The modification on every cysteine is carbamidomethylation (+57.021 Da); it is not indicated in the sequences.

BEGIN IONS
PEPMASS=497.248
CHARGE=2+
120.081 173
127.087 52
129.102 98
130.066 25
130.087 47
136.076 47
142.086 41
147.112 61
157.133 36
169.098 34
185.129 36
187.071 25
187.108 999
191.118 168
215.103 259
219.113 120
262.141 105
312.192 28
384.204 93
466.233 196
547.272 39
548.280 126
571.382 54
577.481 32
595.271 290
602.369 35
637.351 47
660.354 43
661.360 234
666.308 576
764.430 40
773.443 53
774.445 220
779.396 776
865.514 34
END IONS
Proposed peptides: {"DVLAEGFDK": "99%"}
Modified residues: none
Chemical formula: C44H68N10O16
Explained intensity: 70%
Backbone bonds with an ion: 6 of 8
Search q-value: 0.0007
Taxon: Trichoplusia ni
Measured neutral mass: 992.481 Da
Labelled peaks: 187.108 [a(2)]; 779.396 [y(7)]; 666.308 [y(6)]; 595.271 [y(5)]; 215.103 [b(2)]; 466.233 [y(4)]; 120.081 [F immonium]; 262.141 [y(2)]; 129.102 [y(1)-18]; 147.112 [y(1)]; 130.087 [y(1)-17]; 157.133 [internal LA-28]; 185.129 [internal LA]; 187.071 [internal EG]

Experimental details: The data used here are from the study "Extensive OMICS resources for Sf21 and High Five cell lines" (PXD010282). The study covers Spodoptera frugiperda and Trichoplusia ni. Sample conditions: strain: High Five; material: cells; extract: tryptic peptides, high pH reversed-phase prefractionated; method: MaxQuant Andromeda peak list, HCD FTMS. Digestion protease: trypsin. Fragments with a clear isotope pattern were recalculated as singly charged ions.